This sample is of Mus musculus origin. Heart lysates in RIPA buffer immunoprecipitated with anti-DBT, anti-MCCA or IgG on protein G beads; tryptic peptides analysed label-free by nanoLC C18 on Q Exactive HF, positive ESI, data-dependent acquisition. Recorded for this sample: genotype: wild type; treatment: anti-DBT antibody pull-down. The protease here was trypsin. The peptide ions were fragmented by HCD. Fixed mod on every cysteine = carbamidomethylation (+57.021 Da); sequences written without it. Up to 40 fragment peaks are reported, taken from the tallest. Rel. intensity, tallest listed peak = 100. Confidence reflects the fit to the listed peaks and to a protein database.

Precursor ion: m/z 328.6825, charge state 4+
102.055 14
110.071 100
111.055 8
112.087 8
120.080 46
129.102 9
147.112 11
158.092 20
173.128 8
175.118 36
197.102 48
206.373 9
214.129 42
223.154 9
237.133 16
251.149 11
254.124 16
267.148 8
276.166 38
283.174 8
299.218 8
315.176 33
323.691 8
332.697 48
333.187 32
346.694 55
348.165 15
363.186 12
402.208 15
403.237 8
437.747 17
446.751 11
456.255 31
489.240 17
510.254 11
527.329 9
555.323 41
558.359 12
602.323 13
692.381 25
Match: GRLEVHLSSGTR - 99%
Chemical formula: C54H94N20O18 | Theoretical neutral mass: 1310.7055 Da | Precursor error: -3.5 ppm | Bonds covered: 9 of 11 | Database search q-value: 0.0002 | Protein: Laminin subunit alpha-2 (Lama2, Q60675) | Protein's organism: Mus musculus | Order not fixed by the main ion series: G1-R2, L3-E4
Peak annotations: [(175.118, "y_1 +R"), (276.166, "y_2 +T"), (333.187, "y_3 +G"), (214.129, "b_2 +GR"), (456.255, "b_4 +LE"), (555.323, "b_5 +V"), (692.381, "b_6 +H"), (346.694, "b_6++"), (403.237, "b_7++ +L"), (446.751, "b_8++ +S"), (158.092, "y_1-NH3"), (315.176, "y_3-H2O"), (402.208, "y_4-H2O"), (489.240, "y_5-H2O"), (602.323, "y_6-H2O"), (197.102, "b_2-NH3"), (437.747, "b_8-H2O++"), (299.218, "a_3"), (527.329, "a_5"), (223.154, "int(HL-CO)"), (237.133, "int(VH)"), (251.149, "int(HL)"), (102.055, "imm(E)"), (110.071, "imm(H)"), (112.087, "imm(R-NH3)")]